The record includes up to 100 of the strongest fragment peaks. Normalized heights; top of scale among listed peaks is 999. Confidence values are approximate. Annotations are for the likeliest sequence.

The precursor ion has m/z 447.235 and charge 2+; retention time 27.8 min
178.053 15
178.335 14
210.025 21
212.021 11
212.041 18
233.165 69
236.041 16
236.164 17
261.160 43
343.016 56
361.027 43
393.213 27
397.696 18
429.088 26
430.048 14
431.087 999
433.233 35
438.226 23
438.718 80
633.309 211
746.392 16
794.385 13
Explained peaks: y5 at 633.309; y6 +L at 746.392; b2 +FL at 261.160; a2 at 233.165; precursor-H2O 2+ at 438.226; precursor-NH3 2+ at 438.718
Rank 1: FLDELEK [probable]
Share of listed intensity explained: 25% | Cleavages seen: 2 of 6 | Protein: Global transcriptional regulator CodY (codY, P63843) | Species: Staphylococcus aureus | Neutral mass: 892.455 Da

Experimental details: Sample source (organism): Staphylococcus aureus. Live cells labelled with biotinylated probes (2 µM) or DMSO, lysed in RIPA, streptavidin enrichment, on-bead trypsin digestion, C18 cleanup; nanoLC C18 60 min gradient, Orbitrap Exploris 480 DDA Top20; Proteome Discoverer 2.5. Experimental condition: strain: USA300 JE2; material: cells; medium: tryptic soy agar with 100 mM MgCl2; time: 24 h growth; extract: streptavidin enrichment of probe-labelled proteins. Protein cleavage by trypsin. The experiment used CID for fragmentation.